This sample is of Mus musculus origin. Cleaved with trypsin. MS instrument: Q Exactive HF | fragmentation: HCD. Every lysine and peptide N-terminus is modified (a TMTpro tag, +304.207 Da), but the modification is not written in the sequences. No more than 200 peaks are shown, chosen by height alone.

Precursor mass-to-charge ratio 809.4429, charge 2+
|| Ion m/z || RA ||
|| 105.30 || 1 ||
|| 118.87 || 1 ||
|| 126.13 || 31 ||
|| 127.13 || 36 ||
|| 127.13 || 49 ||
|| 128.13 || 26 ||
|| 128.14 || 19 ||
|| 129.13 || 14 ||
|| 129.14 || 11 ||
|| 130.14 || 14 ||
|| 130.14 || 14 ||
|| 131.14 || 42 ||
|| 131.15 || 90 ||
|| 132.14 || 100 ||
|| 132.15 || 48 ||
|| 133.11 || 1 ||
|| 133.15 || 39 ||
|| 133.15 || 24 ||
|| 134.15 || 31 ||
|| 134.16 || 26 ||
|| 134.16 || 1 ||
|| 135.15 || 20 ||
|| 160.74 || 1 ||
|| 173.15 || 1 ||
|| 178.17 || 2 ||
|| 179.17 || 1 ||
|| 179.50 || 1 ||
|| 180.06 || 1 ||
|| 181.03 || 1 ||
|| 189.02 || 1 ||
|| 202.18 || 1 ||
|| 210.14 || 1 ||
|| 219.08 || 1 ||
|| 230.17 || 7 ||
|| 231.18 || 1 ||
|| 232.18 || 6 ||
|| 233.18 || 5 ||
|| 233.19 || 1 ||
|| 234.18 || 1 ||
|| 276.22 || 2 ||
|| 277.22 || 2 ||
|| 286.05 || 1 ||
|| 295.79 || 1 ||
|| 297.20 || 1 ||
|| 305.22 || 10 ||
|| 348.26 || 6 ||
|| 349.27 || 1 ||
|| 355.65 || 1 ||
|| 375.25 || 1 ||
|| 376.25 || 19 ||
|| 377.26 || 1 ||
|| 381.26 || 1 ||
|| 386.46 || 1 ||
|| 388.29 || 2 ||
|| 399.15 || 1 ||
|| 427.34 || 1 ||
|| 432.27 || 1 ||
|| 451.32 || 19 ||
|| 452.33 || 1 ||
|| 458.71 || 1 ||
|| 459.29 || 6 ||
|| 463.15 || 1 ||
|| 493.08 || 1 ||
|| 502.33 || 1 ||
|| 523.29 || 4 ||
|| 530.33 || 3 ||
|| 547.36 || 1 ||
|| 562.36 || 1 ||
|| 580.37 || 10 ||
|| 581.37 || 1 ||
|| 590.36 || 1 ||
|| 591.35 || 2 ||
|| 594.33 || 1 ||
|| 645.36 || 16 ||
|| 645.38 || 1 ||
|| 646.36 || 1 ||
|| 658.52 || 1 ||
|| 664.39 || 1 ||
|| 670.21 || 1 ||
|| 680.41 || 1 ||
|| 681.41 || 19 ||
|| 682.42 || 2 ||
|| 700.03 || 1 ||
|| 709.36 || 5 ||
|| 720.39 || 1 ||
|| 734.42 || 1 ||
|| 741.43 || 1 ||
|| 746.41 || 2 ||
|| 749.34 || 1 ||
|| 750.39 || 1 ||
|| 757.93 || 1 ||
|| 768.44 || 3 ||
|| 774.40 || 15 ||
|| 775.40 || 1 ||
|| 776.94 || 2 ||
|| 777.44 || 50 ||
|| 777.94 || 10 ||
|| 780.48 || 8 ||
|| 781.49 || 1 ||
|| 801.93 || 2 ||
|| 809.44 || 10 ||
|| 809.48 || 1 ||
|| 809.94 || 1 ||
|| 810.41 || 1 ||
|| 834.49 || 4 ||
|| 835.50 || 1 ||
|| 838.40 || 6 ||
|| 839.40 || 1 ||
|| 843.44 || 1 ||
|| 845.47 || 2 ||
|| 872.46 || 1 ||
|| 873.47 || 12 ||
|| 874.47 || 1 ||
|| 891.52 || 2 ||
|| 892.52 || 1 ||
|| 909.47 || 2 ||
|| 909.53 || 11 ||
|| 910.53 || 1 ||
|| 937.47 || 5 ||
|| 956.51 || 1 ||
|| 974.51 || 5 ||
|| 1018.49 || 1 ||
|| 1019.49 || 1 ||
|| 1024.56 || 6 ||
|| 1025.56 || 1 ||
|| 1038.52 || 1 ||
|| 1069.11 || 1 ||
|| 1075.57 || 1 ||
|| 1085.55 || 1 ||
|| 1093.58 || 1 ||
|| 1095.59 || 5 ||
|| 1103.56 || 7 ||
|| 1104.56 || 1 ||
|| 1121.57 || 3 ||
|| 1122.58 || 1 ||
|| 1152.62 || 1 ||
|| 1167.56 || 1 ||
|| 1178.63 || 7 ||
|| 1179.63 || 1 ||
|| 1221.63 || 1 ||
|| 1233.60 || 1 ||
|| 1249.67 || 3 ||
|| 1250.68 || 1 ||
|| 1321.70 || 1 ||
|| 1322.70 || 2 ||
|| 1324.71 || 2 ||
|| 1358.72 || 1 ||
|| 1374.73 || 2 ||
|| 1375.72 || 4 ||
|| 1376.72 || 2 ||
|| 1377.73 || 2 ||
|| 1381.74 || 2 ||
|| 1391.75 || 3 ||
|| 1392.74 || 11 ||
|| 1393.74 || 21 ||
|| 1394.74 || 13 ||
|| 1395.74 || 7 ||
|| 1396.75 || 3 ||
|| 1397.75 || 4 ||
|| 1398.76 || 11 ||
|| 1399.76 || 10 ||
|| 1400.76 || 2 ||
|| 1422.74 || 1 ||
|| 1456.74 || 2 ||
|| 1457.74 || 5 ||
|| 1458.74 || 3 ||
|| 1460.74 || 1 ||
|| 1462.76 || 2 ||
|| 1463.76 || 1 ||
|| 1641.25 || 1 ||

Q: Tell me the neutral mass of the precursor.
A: Neutral mass: 1616.871 Da; formula: (m/z − 1.00728) × 2.

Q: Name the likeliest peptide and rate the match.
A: AM[Oxidation]ADEVTEK, probability 0.99

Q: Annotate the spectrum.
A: 451.32 is y1 | 580.37 is y2 | 681.41 is y3 | 780.48 is y4 | 909.53 is y5 | 1024.56 is y6 | 1095.59 is y7 | 376.25 is b1 | 523.29 is b2 | 594.33 is b3 | 709.36 is b4 | 838.40 is b5 | 937.47 is b6 | 1038.52 is b7 | 1167.56 is b8 | 562.36 is y2-H2O | 664.39 is y3-NH3 | 891.52 is y5-H2O | 1178.63 is y8-CH4SO | 459.29 is b2-CH4SO | 530.33 is b3-CH4SO | 645.36 is b4-CH4SO | 774.40 is b5-CH4SO | 873.47 is b6-CH4SO | 974.51 is b7-CH4SO | 1103.56 is b8-CH4SO | 348.26 is a1 | 810.41 is a5 | 909.47 is a6 | 777.44 is precursor-CH4SO^2 | 809.44 is precursor^2 | 463.15 is M[Oxidation]ADE internal | 305.22 is intact tag | 126.13 is reporter | 127.13 is reporter | 127.13 is reporter | 128.13 is reporter | 128.14 is reporter | 129.13 is reporter | 129.14 is reporter | 130.14 is reporter | 130.14 is reporter | 131.14 is reporter | 131.15 is reporter | 132.14 is reporter | 132.15 is reporter | 133.15 is reporter | 133.15 is reporter | 134.15 is reporter | 134.16 is reporter | 134.16 is reporter | 135.15 is reporter | 377.26 is b1 iso1 | 452.33 is y1 iso1 | 581.37 is y2 iso1 | 646.36 is b4-CH4SO iso1 | 682.42 is y3 iso1 | 775.40 is b5-CH4SO iso1 | 777.94 is precursor-CH4SO^2 iso1 | 781.49 is y4 iso1 | 809.94 is precursor^2 iso1 | 839.40 is b5 iso1 | 874.47 is b6-CH4SO iso1 | 892.52 is y5-H2O iso1 | 910.53 is y5 iso1 | 1025.56 is y6 iso1 | 1104.56 is b8-CH4SO iso1 | 1179.63 is y8-CH4SO iso1

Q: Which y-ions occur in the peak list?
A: y1, y2, y3, y4, y5, y6 and y7.

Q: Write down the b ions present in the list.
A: b1, b2, b3, b4, b5, b6, b7 and b8.